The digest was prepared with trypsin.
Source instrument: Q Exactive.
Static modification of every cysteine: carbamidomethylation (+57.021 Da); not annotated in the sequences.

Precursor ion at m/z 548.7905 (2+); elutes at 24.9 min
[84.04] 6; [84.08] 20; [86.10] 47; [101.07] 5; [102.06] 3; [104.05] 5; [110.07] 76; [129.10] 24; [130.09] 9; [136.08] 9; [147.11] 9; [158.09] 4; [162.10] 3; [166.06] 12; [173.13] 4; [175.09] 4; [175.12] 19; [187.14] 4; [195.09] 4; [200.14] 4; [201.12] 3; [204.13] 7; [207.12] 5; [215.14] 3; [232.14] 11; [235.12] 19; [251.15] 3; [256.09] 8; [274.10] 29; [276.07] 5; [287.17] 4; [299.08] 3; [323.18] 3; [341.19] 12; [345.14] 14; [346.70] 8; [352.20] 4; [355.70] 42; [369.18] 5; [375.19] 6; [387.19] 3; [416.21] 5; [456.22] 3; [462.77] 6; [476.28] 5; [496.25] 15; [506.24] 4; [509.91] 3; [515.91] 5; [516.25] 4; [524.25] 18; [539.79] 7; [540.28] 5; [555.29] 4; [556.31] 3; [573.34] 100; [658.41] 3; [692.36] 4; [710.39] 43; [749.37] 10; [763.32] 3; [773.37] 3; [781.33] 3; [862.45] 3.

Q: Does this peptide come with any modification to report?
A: Modifications to report: none.

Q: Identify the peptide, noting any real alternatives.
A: GDTIHPSTLR - 99%

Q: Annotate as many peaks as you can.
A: imm. L/I (86.10) | imm. H (110.07) | y1-17 (158.09) | y1 (175.12) | int TI-28 (187.14) | int HP-28 (207.12) | int TI (215.14) | int HP (235.12) | int IH (251.15) | b3-18 (256.09) | b3 (274.10) | y5^2 (287.17) | y6-18^2 (346.70) | int TIH (352.20) | y6^2 (355.70) | b4-18 (369.18) | b4 (387.19) | y8^2 (462.77) | y4 (476.28) | a5 (496.25) | b5-18 (506.24) | b5 (524.25) | p-18^2 (539.79) | p-17^2 (540.28) | y5-17 (556.31) | y5 (573.34) | y6 (710.39)

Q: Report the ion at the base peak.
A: m/z 573.34 is identified as y5, representing the last 5 residues (PSTLR), charge 1+.

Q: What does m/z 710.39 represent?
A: mz=710.39; ion=y6; description=the last 6 residues (HPSTLR), charge 1+

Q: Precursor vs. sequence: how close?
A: That is an error of -0.8 ppm, since the calculated m/z is 548.7909.